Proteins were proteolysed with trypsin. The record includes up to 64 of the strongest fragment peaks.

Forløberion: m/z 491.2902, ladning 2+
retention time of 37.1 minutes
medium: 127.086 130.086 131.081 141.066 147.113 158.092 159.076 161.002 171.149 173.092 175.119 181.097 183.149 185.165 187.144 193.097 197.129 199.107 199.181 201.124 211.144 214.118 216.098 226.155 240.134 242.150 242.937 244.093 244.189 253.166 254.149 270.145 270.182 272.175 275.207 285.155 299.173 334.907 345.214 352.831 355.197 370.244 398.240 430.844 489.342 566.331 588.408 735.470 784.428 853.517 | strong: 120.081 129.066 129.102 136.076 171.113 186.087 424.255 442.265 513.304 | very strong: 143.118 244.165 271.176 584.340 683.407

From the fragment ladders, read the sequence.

The precursor is at m/z 491.2902, its charge is 2+, and its neutral mass is 980.566 Da.

Reading from the C-terminal end, the y series starts at water plus a proton (19.018):
y1 147.113: +128.095 = K
y2 244.165: +97.052 = P
y3 345.214: +101.049 = T
y4 442.265: +97.051 = P
y5 513.304: +71.039 = A
y6 584.340: +71.036 = A
y7 683.407: +99.067 = V
y9 853.517: +170.110 = perhaps A + V, or G + L/I (order unknown)
Difference between MH+ and the last y ion: 128.06 = perhaps Q, or A + G (order unknown)

The b ladder begins at 1.007 (a proton) and is read from the N-terminus:
b? 129.066: +128.059 = perhaps Q, or A + G (order unknown)
b? 186.087: +57.021 = G
b? 299.173: +113.086 = L/I
b? 398.240: +99.067 = V

So far the sequence reads [128.059 Da]GLVAAPTPK, with masses in place of the unread parts. Read L as L or I.

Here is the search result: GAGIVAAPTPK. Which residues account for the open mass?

GA accounts for the 128.059 gap (calc. 128.059).
Calculated mass 980.565 Da; observed 980.566 Da.

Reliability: 0.99
Fragment assignments: y1 +K (147.113), y2 +P (244.165), y3 +T (345.214), y4 +P (442.265), y5 +A (513.304), y6 +A (584.340), y7 +V (683.407), y9 +GI (853.517), b2 +GA (129.066), b3 +G (186.087), b4 +I (299.173), b5 +V (398.240), y1-H2O (129.102), y1-NH3 (130.086), y2-H2O (226.155), y4-H2O (424.255), y6-H2O (566.331), a3 (158.092), a4 (271.176), a5 (370.244), int GI-CO (143.118), int GI (171.113), int PT-H2O (181.097), int PT (199.107), int AAP (240.134), int AGI (242.150), int APT (270.145), int GIV (270.182)